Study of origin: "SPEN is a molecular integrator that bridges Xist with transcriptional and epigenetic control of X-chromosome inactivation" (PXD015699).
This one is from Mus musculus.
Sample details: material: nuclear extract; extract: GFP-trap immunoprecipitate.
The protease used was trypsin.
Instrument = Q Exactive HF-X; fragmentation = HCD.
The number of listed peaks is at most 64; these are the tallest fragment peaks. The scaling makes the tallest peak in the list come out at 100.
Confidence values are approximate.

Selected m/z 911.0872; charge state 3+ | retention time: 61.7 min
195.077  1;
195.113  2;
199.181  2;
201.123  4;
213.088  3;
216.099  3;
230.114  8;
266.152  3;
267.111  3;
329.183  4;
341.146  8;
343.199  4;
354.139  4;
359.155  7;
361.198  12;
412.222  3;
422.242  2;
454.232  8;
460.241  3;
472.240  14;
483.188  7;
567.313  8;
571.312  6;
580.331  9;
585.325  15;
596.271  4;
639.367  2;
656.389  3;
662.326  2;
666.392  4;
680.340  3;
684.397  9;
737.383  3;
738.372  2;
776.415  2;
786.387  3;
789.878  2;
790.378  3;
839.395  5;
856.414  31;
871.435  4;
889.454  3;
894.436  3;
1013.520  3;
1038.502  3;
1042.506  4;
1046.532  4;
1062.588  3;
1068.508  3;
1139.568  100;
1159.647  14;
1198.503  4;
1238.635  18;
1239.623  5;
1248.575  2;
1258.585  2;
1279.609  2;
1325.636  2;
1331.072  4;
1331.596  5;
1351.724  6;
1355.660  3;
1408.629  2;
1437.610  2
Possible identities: {"SEHEISEIIDGLSEQENNEKQM(+15.99)R": "90%"}
Calculated mass: 2730.2403 Da | Backbone bonds with an ion: 6 of 22 | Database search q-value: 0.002 | Protein: Nuclear receptor corepressor 1 (Ncor1, Q60974) | Location: 376-398 | Protein's organism: Mus musculus | Stretches of unproven order: S1-H3, S6-I9, G11-L12, S13-R23
Ions assigned:
195.077  1 "?";
195.113  2 "?";
199.181  2 "?";
201.123  4 "?";
213.088  3 "?";
216.099  3 "?";
230.114  8 "?";
266.152  3 "?";
267.111  3 "?";
329.183  4 "?";
341.146  8 "?";
343.199  4 "?";
354.139  4 "b3";
359.155  7 "?";
361.198  12 "?";
412.222  3 "?";
422.242  2 "?";
454.232  8 "?";
460.241  3 "?";
472.240  14 "?";
483.188  7 "b4";
567.313  8 "?";
571.312  6 "?";
580.331  9 "?";
585.325  15 "?";
596.271  4 "b5";
639.367  2 "?";
656.389  3 "?";
662.326  2 "b12^2";
666.392  4 "?";
680.340  3 "?";
684.397  9 "?";
737.383  3 "?";
738.372  2 "?";
776.415  2 "?";
786.387  3 "?";
789.878  2 "y13^2";
790.378  3 "y13^2+i";
839.395  5 "?";
856.414  31 "?";
871.435  4 "?";
889.454  3 "?";
894.436  3 "?";
1013.520  3 "?";
1038.502  3 "b9";
1042.506  4 "?";
1046.532  4 "?";
1062.588  3 "?";
1068.508  3 "y18^2";
1139.568  100 "?";
1159.647  14 "?";
1198.503  4 "?";
1238.635  18 "?";
1239.623  5 "?";
1248.575  2 "?";
1258.585  2 "?";
1279.609  2 "?";
1325.636  2 "?";
1331.072  4 "?";
1331.596  5 "?";
1351.724  6 "?";
1355.660  3 "?";
1408.629  2 "y11";
1437.610  2 "?"